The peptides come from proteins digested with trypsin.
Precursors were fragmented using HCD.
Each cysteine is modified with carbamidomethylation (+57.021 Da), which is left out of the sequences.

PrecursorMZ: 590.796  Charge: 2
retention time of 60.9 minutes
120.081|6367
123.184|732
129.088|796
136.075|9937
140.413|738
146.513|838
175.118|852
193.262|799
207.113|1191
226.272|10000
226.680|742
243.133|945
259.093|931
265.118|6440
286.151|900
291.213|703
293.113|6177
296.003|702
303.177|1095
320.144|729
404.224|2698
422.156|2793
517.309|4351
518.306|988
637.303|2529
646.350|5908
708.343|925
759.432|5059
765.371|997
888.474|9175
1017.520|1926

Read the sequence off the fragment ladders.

Precursor m/z = 590.796, charge = 2+, neutral mass = 1179.577 Da.

y ladder, read from the C-terminal end, beginning with water plus a proton (19.018):
y1 175.118: +156.100 = R
y? 303.177: +128.059 = possibly Q, or A + G (order not shown)
y? 404.224: +101.047 = T
y? 517.309: +113.085 = L/I
y? 646.350: +129.041 = possibly E
y? 759.432: +113.082 = L/I
y? 888.474: +129.042 = E
y? 1017.520: +129.046 = E
Delta mass, final y ion to intact peptide (MH+): 163.06 = Y

The b series goes from the N-terminus, and its starting value is a proton (1.007):
b2 293.113: +292.106 = possibly E + Y (order not shown)
b3 422.156: +129.043 = E

That gives YEEL<gap 129.041>LT<gap 128.059>R; these steps do not settle the rest. I and L are not distinguished.

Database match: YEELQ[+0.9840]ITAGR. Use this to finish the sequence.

Q[+0.9840] accounts for the 129.041 gap (calc. 129.043).
AG accounts for the 128.059 gap (calc. 128.059).
Whole peptide: calculated 1179.577 Da, measured 1179.577.

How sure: confident, 99%
Fragment ions: 136.08 (immonium Y) | 175.12 (y1) | 243.13 (int(EL)) | 259.09 (int(EE)) | 265.12 (a2) | 286.15 (y3-NH3) | 293.11 (b2) | 303.18 (y3) | 404.22 (y4) | 422.16 (b3) | 517.31 (y5) | 646.35 (y6) | 759.43 (y7) | 888.47 (y8) | 1017.52 (y9)